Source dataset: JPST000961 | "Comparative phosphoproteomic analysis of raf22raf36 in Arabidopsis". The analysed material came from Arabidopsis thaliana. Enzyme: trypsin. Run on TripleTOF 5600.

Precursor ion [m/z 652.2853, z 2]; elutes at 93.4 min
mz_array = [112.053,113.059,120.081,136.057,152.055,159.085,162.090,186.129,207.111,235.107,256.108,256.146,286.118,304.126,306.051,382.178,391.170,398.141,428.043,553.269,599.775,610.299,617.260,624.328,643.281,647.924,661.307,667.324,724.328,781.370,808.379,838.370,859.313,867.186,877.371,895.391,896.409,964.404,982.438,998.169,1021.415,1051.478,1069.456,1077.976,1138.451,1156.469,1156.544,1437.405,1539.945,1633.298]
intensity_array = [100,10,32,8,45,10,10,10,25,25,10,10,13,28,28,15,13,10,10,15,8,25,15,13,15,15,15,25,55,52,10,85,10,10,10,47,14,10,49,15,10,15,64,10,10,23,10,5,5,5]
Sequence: FSSSGGGGGGGRFSS, 0.99
Mods: none
Chemical formula: C53H78N18O21
Matched intensity: 52%
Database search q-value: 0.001
Species: Homo sapiens
Neutral mass: 1302.556 Da
Peptide ends: one end was not made by the enzyme
Assignments:
838.37: y(10)
1069.46: y(13)
724.33: y(8)
781.37: y(9)
982.44: y(12)
895.39: y(11)
120.08: immonium F
304.13: b(3)-H2O
667.32: y(7)
610.30: y(6)
207.11: a(2)
235.11: b(2)
382.18: y(9)-H2O++
553.27: y(5)
643.28: precursor-H2O++
599.78: b(14)++